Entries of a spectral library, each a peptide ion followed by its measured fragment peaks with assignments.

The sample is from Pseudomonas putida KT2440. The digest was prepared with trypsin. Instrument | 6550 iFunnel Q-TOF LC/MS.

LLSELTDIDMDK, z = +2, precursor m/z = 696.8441
1167.523=38% "y_10 isotope";
1166.526=27% "y_10";
1148.505=6% "y_10-18";
1079.487=8% "y_9";
1020.447=6%;
951.452=6%;
940.403=5%;
879.371=6%;
837.364=19% "y_7";
772.393=6% "b_7";
736.309=7% "y_6";
710.306=6%;
700.696=10%;
699.892=23%;
698.863=61%;
687.847=7% "p-18^2+";
681.932=6%;
678.860=6%;
672.352=8%;
641.292=6%;
625.811=9%;
621.287=8% "y_5";
614.320=9%;
590.856=5%;
588.617=5%;
576.742=6%;
575.276=7%;
568.250=7%;
510.163=5%;
501.246=5%;
478.158=5%;
469.276=7%;
468.285=8%;
450.266=5%;
443.242=10% "b_4";
425.223=19%;
421.700=7%;
412.688=8%;
406.174=6%;
386.214=7%;
356.192=6%;
330.172=14%;
316.146=8%;
315.207=6%;
310.209=5%;
298.133=7%;
278.114=10%;
261.089=5%;
260.103=5%;
227.172=51% "b_2";
217.085=9%;
213.085=6%;
203.067=6%;
200.186=8%;
199.164=76%;
185.126=10%;
147.112=7% "y_1";
132.102=7%;
101.071=7%;
88.039=7% "immonium D";
86.097=100% "immonium L/I";
84.047=7%;
83.773=5%;
74.059=5% "immonium T"
Estimated probability: 99%

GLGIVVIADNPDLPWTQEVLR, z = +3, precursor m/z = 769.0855
1277.717=11% "b_13";
1165.656=10%;
1164.638=16% "b_12";
1142.653=10%;
1060.522=7%;
1028.553=48% "y_8";
954.551=6%;
952.547=13% "b_10";
942.532=16%;
936.514=10%;
931.501=7% "y_7";
824.321=7%;
816.369=7%;
772.639=8%;
772.368=16%;
770.958=15%;
765.601=10%;
757.891=7%;
745.423=29% "y_6";
737.065=6%;
727.448=8%;
723.481=7% "b_8";
678.039=8%;
677.354=12% "y_11^2+";
652.442=20% "b_7";
644.376=7% "y_5";
627.286=6%;
626.302=16%;
614.345=7%;
601.801=7%;
599.285=6%;
578.254=8%;
571.823=13% "y_9^2+ isotope";
571.319=13% "y_9^2+";
539.356=16% "b_6";
530.312=6%;
525.819=7%;
516.297=14%;
514.781=46% "y_8^2+";
505.771=8% "y_8-18^2+";
440.287=13% "b_5";
397.665=7%;
387.270=11% "y_3";
357.189=6%;
341.217=10% "b_4";
327.208=7%;
313.224=15% "a_4";
288.208=10% "y_2";
284.135=15%;
256.142=9%;
238.117=8%;
230.111=7%;
229.118=7% "internal DL";
228.135=19% "b_3";
185.163=7%;
175.121=9% "y_1";
143.118=12% "a_2";
129.063=6%;
115.050=7%;
101.069=7%;
86.095=100% "immonium L/I";
74.058=6%;
72.079=15% "immonium V";
70.063=14% "immonium P"
Estimated probability: 99%